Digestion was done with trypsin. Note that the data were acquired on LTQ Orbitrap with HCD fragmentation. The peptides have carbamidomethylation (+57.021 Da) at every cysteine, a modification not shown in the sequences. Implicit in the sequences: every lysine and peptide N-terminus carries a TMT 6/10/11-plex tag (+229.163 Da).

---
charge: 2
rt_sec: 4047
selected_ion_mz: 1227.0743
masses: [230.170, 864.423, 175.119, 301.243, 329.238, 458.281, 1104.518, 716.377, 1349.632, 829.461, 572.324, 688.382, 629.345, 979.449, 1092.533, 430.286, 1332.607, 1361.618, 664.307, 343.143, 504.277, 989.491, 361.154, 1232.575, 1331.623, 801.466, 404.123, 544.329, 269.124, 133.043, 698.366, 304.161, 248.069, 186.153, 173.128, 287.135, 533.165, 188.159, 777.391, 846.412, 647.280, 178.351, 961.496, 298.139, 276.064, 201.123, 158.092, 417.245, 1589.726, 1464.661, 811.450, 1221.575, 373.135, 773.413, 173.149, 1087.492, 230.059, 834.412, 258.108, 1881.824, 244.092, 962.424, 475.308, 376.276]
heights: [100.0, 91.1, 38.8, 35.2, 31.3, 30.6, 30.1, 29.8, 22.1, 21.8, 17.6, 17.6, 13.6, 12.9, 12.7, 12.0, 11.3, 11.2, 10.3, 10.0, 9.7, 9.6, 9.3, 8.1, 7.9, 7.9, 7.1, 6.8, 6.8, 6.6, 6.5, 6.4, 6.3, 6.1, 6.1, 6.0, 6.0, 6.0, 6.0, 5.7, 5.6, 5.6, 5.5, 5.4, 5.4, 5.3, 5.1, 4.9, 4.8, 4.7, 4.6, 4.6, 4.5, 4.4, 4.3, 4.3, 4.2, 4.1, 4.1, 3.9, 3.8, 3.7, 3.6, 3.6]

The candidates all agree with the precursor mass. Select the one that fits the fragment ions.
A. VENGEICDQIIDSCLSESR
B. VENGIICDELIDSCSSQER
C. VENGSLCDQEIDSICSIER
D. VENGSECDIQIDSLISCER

C, i.e. VENGSLCDQEIDSICSIER. Per candidate, the matched b and y ions number 6 for A, 7 for B, 24 for C and 15 for D.

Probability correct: 99%
Fragment assignments: 175.119 y1, 304.161 y2, 417.245 y3, 504.277 y4, 664.307 y5, 777.391 y6, 864.423 y7, 979.449 y8, 1092.533 y9, 1221.575 y10, 1349.632 y11, 1464.661 y12, 1881.824 y16, 329.238 b1, 458.281 b2, 572.324 b3, 629.345 b4, 716.377 b5, 829.461 b6, 989.491 b7, 1104.518 b8, 1232.575 b9, 1361.618 b10, 1589.726 b12, 158.092 y1-NH3, 287.135 y2-NH3, 647.280 y5-NH3, 846.412 y7-H2O, 962.424 y8-NH3, 1331.623 y11-H2O, 1332.607 y11-NH3, 698.366 b5-H2O, 811.450 b6-H2O, 1087.492 b8-NH3, 301.243 a1, 430.286 a2, 544.329 a3, 688.382 a5, 801.466 a6, 961.496 a7, 173.128 int SL-CO, 201.123 int SL, 230.059 int CS-H2O, 244.092 int EN, 248.069 int CS, 258.108 int QE, 276.064 int CD, 343.143 int SLC-H2O, 361.154 int SLC, 373.135 int DQE, 404.123 int CDQ, 533.165 int CDQE, 133.043 Imm-C(cam), 230.170 whole tag